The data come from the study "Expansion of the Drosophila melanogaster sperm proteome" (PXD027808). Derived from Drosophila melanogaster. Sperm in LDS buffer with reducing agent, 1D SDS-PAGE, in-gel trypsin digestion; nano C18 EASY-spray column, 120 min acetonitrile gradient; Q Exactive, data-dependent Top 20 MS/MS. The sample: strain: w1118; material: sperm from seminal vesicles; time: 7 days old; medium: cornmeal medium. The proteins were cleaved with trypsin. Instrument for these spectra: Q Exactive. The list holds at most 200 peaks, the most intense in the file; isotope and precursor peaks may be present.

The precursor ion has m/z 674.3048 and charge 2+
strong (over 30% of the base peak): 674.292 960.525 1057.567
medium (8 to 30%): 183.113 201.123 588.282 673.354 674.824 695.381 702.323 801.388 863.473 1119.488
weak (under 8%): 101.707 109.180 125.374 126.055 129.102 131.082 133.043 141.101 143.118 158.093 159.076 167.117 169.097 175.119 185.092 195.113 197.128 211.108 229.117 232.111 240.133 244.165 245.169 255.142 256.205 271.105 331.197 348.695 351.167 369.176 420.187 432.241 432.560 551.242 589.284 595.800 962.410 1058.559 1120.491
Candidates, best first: {"EVGTC(cam)VNPC(cam)SPK": "99%"}
Calculated monoisotopic mass: 1346.5959 Da; Matched intensity: 28%; Bonds covered: 6 of 11; Residues the ladder does not order: E1-V2, G3-C5, P8-C9, P11-K12
Peak labels: y1-H2O = 129.102 | imm. C(cam) = 133.043 | a2 = 201.123 | b2-H2O = 211.108 | b2 = 229.117 | y2 = 244.165 | y2 iso1 = 245.169 | y3 = 331.197 | b4-H2O = 369.176 | y10-H2O 2+ = 551.242 | y5 = 588.282 | y5 iso1 = 589.284 | y6 = 702.323 | y7 = 801.388 | y10 = 1119.488 | y10 iso1 = 1120.491